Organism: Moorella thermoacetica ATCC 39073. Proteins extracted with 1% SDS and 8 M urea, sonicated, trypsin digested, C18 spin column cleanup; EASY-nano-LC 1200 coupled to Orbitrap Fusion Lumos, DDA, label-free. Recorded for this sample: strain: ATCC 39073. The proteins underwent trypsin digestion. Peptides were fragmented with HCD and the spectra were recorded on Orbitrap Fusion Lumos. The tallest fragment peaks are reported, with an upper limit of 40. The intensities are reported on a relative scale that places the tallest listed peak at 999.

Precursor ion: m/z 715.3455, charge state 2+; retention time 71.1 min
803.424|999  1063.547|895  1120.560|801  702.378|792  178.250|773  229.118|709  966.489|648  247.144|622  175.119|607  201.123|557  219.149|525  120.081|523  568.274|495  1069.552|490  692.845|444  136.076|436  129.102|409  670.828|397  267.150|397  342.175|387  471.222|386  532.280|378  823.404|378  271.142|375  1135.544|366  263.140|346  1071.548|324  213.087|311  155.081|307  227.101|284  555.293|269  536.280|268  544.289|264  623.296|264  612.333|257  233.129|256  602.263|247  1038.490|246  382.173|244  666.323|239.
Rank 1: FFPGSAFGPEM(ox)VK
P(correct): 90%
PTMs: oxidation on M11
Formula: C68H96N14O18S
Monoisotopic mass: 1428.6748 Da
Precursor mass error: +1.2 ppm
Matched intensity: 20%
Backbone bonds with an ion: 3 of 12
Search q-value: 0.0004
Neutral mass: 1428.676 Da
Fragment annotation: 120.081 is imm. F, 129.102 is y1-H2O, 267.150 is a2, 536.280 is y11-CH4SO^2, 568.274 is y11^2, 612.333 is y6-CH4SO, 823.404 is y7, 1038.490 is y10, 1071.548 is y11-CH4SO, 1135.544 is y11
Further peaks fit a co-eluting peptide: VEVKPEVQLGPYTGLEVER/3 at m/z 714.72, with 175.119 is y1, 229.118 is b2, 702.378 is y6, 803.424 is y7, 966.489 is y8, 1063.547 is y9, 1120.560 is y10